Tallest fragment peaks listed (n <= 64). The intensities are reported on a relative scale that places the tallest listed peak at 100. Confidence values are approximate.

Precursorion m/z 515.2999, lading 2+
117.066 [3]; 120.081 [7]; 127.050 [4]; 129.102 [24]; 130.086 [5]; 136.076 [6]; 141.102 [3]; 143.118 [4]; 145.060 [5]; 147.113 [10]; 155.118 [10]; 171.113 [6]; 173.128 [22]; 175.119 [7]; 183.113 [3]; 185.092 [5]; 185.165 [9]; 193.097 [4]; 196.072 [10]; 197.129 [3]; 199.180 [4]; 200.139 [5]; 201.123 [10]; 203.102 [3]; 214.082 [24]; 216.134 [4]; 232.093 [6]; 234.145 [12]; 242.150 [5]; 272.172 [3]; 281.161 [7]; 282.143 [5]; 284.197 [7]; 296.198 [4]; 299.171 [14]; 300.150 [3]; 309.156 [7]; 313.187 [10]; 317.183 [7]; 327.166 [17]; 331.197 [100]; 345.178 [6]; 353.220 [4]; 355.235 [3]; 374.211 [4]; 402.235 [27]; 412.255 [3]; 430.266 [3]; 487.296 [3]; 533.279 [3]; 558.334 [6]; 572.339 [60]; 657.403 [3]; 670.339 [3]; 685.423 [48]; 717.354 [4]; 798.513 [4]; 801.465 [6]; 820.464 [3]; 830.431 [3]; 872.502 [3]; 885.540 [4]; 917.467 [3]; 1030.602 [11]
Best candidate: GSSILGLAPSK
Probability correct: 99%
Precursor error: -1.3 ppm; Bonds covered: 8 of 10
Interpreted peaks:
117.066 [3] a2; 120.081 [7] unknown; 127.050 [4] b2-H2O; 129.102 [24] y1-H2O; 130.086 [5] y1-NH3; 136.076 [6] unknown; 141.102 [3] unknown; 143.118 [4] int. LG-CO; 145.060 [5] b2; 147.113 [10] y1; 155.118 [10] unknown; 171.113 [6] int. LG; 173.128 [22] int. SI-CO; 175.119 [7] unknown; 183.113 [3] int. SI-H2O; 185.092 [5] int. PS; 185.165 [9] unknown; 193.097 [4] unknown; 196.072 [10] unknown; 197.129 [3] unknown; 199.180 [4] unknown; 200.139 [5] unknown; 201.123 [10] int. SI; 203.102 [3] unknown; 214.082 [24] b3-H2O; 216.134 [4] y2-H2O; 232.093 [6] b3; 234.145 [12] y2; 242.150 [5] int. GLA; 272.172 [3] unknown; 281.161 [7] unknown; 282.143 [5] unknown; 284.197 [7] int. ILG; 296.198 [4] unknown; 299.171 [14] unknown; 300.150 [3] unknown; 309.156 [7] unknown; 313.187 [10] y3-H2O; 317.183 [7] a4; 327.166 [17] b4-H2O; 331.197 [100] y3; 345.178 [6] b4; 353.220 [4] unknown; 355.235 [3] int. LGLA; 374.211 [4] unknown; 402.235 [27] y4; 412.255 [3] unknown; 430.266 [3] unknown; 487.296 [3] unknown; 533.279 [3] unknown; 558.334 [6] unknown; 572.339 [60] y6; 657.403 [3] unknown; 670.339 [3] unknown; 685.423 [48] y7; 717.354 [4] unknown; 798.513 [4] y8; 801.465 [6] unknown; 820.464 [3] unknown; 830.431 [3] unknown; 872.502 [3] unknown; 885.540 [4] y9; 917.467 [3] unknown; 1030.602 [11] unknown

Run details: The sample is from Equus caballus. Sample details: material: embryo (conceptus). Cleaved with trypsin. Acquired on Q Exactive HF with HCD.